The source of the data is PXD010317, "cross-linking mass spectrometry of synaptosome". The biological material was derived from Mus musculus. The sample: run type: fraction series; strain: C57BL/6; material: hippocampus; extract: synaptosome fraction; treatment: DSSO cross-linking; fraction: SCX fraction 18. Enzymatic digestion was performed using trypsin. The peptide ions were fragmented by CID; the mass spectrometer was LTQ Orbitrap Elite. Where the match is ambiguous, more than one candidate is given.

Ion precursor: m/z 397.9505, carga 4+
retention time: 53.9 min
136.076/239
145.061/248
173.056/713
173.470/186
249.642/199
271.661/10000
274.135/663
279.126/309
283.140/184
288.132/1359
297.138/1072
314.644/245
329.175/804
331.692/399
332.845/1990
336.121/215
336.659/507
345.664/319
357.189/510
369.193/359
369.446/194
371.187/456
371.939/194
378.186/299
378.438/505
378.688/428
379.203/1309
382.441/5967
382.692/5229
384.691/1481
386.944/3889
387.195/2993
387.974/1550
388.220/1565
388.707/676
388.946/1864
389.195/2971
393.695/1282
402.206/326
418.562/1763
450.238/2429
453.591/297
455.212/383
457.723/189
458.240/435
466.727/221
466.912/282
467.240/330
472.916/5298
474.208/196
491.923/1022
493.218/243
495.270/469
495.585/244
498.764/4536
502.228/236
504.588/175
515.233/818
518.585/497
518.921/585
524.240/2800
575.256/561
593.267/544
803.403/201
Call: DGYRTPLEDPNRR
P(correct): 0.99
PTMs: none; Intensity explained: 54%; Residues whose order the peaks leave open: R4-T5, P10-R13
Marked peaks: imm(Y) = 136.076; a_2 = 145.061; b_2 = 173.056; y_4++ = 271.661; b_5-H2O++ = 288.132; b_5++ = 297.138; y_5++ = 329.175; y_8+++ = 332.845; b_3 = 336.121; b_6-H2O++ = 336.659; b_6++ = 345.664; y_12++++ = 369.193; y_12++++ isotope = 369.446; y_6-H2O++ = 384.691; y_6++ = 393.695; b_7++ = 402.206; y_10+++ = 418.562; y_7++ = 450.238; internal PLED = 455.212; b_8-H2O++ = 457.723; b_8++ = 466.727; y_11+++ = 472.916; b_4-H2O = 474.208; y_12+++ = 491.923; y_8++ = 498.764; b_9-H2O++ = 515.233; b_9++ = 524.240; b_5-H2O = 575.256; b_5 = 593.267; b_7 = 803.403